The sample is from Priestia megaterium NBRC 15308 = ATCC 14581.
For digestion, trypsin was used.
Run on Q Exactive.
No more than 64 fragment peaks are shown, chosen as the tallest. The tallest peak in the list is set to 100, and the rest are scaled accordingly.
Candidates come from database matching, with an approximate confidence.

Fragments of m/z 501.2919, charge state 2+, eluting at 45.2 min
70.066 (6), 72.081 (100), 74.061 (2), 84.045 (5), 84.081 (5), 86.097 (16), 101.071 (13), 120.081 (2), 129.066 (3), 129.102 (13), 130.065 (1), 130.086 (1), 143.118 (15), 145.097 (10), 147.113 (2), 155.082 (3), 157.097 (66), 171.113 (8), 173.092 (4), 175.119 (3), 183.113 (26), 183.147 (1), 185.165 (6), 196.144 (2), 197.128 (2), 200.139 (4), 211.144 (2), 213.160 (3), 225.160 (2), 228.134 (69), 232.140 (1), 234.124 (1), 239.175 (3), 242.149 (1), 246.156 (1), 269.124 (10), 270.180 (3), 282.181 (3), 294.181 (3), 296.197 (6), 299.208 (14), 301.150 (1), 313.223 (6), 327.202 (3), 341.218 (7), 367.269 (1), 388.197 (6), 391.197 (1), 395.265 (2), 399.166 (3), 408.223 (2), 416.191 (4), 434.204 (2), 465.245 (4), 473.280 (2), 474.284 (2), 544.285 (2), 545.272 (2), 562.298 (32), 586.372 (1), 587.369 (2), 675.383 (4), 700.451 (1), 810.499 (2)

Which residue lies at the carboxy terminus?
Lysine (K).

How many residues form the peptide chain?
10 residues in total.

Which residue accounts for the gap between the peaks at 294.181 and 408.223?
Gap 114.042: asparagine (N), residue mass 114.043.

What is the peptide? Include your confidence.
VGAVLPGNFK
Confidence in the match: 99%
Competing matches: none

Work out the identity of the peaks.
70.066 imm(P); 72.081 imm(V); 84.081 imm(K-NH3); 86.097 imm(L/I); 101.071 int(GA-CO); 120.081 imm(F); 129.066 int(GA); 129.102 a2+; 130.086 y1-NH3+; 143.118 int(AV-CO); 147.113 y1+; 155.082 int(PG); 157.097 b2+; 171.113 int(AV); 183.147 int(LP-CO); 185.165 int(VL-CO); 200.139 a3+; 211.144 int(LP); 213.160 int(VL); 228.134 b3+; 269.124 int(PGN); 294.181 y2+; 299.208 a4+; 327.202 b4+; 341.218 int(GAVL); 391.197 y3-NH3+; 408.223 y3+; 416.191 int(PGNF); 465.245 y4+; 545.272 y5-NH3+; 562.298 y5+; 675.383 y6+